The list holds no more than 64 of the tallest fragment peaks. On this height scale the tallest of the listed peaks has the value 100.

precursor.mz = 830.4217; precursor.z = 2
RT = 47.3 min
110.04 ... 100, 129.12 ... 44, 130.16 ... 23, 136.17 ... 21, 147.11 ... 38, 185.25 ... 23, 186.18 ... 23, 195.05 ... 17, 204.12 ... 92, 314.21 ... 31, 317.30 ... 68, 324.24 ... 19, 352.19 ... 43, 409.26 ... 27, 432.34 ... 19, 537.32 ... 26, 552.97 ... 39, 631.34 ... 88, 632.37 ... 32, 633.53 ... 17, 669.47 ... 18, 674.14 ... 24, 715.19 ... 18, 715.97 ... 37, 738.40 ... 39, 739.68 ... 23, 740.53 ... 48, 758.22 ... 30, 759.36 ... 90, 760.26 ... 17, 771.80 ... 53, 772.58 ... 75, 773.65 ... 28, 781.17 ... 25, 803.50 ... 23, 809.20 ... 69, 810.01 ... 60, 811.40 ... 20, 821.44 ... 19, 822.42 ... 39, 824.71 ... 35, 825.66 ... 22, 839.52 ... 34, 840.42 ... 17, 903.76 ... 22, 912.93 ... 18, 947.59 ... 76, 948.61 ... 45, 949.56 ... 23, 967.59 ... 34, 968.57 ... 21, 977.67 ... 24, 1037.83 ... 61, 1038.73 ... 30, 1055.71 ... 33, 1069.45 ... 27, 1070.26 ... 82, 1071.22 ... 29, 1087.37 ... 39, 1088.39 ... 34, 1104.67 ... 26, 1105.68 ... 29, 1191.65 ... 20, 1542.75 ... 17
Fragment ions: 110.04 (immonium H), 136.17 (immonium Y), 185.25 (b2), 314.21 (b3), 409.26 (b4-H2O), 552.97 (y9++), 669.47 (y5), 674.14 (y11++), 738.40 (y12++), 740.53 (y6), 803.50 (b7-H2O), 839.52 (y7), 840.42 (y7 isotope), 967.59 (y8), 968.57 (y8 isotope), 1104.67 (y9)
Proposed peptides: {"IAELEHQVAEYTTR": "99%"}
PTMs: none | Elemental formula: C72H114N20O25 | Share of listed intensity explained: 22% | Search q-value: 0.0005 | Residues whose order the peaks leave open: I1-A2, L4-E5, E10-R14

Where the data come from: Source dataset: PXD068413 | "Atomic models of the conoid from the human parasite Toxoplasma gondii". Material from Toxoplasma gondii was analysed. Proteolysis was carried out with trypsin. Note that the instrument was Orbitrap Eclipse. Fragment tolerance: 0.5 m/z.